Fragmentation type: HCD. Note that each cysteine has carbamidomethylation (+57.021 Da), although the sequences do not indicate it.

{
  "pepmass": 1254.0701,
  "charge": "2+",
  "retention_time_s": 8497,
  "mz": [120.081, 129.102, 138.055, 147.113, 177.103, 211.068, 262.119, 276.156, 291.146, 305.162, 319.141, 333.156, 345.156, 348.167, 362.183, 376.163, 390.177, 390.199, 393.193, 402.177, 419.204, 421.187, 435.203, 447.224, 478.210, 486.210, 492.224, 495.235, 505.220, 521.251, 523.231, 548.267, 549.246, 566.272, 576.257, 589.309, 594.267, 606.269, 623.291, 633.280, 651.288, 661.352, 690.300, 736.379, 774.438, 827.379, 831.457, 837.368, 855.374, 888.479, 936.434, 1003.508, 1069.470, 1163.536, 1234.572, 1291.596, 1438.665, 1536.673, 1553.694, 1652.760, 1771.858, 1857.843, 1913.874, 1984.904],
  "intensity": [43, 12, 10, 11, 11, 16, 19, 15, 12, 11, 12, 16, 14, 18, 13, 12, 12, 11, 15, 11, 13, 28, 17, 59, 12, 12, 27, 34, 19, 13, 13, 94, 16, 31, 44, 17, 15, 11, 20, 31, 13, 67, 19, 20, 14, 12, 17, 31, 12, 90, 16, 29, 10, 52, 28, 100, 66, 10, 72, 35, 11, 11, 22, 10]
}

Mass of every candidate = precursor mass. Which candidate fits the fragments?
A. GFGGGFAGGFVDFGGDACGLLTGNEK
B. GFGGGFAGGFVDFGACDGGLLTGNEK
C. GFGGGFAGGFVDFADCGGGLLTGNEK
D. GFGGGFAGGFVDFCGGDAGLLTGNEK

Best fit: B
b and y ions matched in the spectrum: 23 for A, 26 for B, 23 for C and 22 for D.

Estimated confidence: 99%
Peak annotations: 120.081: F immonium, 129.102: y1-H2O+, 147.113: y1+, 177.103: a2+, 262.119: b3+, 276.156: y2+, 291.146: a4+, 319.141: b4+, 333.156: internal GGFA, 348.167: a5+, 376.163: b5+, 390.199: y3+, 447.224: y4+, 495.235: a6+, 505.220: b6-H2O+, 523.231: b6+, 548.267: y5+, 566.272: a7+, 576.257: b7-H2O+, 594.267: b7+, 623.291: a8+, 633.280: b8-H2O+, 651.288: b8+, 661.352: y6+, 690.300: b9-H2O+, 774.438: y7+, 827.379: a10+, 831.457: y8+, 837.368: b10-H2O+, 855.374: b10+, 888.479: y9+, 936.434: b11-H2O+, 1003.508: y10+, 1069.470: b12+, 1163.536: y11+, 1234.572: y12+, 1291.596: y13+, 1438.665: y14+, 1536.673: y15-NH3+, 1553.694: y15+, 1652.760: y16+, 1913.874: y19+, 1984.904: y20+